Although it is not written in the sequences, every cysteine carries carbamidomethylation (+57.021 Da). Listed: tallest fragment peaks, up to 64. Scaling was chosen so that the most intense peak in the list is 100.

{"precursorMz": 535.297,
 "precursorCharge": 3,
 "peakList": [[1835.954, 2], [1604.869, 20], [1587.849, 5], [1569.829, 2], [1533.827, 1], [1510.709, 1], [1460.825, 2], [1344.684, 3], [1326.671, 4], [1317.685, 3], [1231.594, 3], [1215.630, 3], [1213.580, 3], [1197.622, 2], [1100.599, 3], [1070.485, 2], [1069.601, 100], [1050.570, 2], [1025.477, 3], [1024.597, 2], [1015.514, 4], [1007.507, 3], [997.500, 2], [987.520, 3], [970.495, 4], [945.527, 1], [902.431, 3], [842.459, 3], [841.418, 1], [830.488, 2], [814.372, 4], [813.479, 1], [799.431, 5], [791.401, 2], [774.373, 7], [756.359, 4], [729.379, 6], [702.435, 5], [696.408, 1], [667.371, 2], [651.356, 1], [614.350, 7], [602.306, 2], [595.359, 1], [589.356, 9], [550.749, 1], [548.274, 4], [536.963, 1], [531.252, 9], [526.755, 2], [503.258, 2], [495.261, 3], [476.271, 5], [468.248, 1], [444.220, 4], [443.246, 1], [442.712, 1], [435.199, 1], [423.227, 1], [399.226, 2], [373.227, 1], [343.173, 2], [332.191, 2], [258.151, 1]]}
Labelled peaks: {"476.27": "y4", "589.36": "y5 +I", "702.44": "y6 +L", "830.49": "y7 +Q", "945.53": "y8 +D", "343.17": "b3 +RDA", "444.22": "b4 +T", "531.25": "b5 +S", "774.37": "b7 +KD", "902.43": "b8 +Q", "1015.51": "b9 +L", "1215.63": "b11 +IS", "1344.68": "b12 +E", "729.38": "b13^2 +L", "756.36": "b7-18", "442.71": "b8-18^2", "997.50": "b9-18", "1197.62": "b11-18", "1326.67": "b12-18", "503.26": "a5", "987.52": "a9", "443.25": "internal LISE"}
Putative IDs: {"RDATSKDQLISELK": "99%"}
Share of listed intensity explained: 28%
Cleavages seen: 11 of 13
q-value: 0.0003
From protein: Golgin subfamily A member 3 (GOLGA3, Q08378)
Protein positions: 857-870
Precursor neutral mass: 1602.869 Da

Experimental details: Species sampled: Homo sapiens. Sample conditions: strain: Caco-2; material: cells. enzyme=trypsin. Data acquired on Q Exactive. These are deconvoluted peaks, so an ion of higher charge, the precursor included, can appear at its 1+ m/z.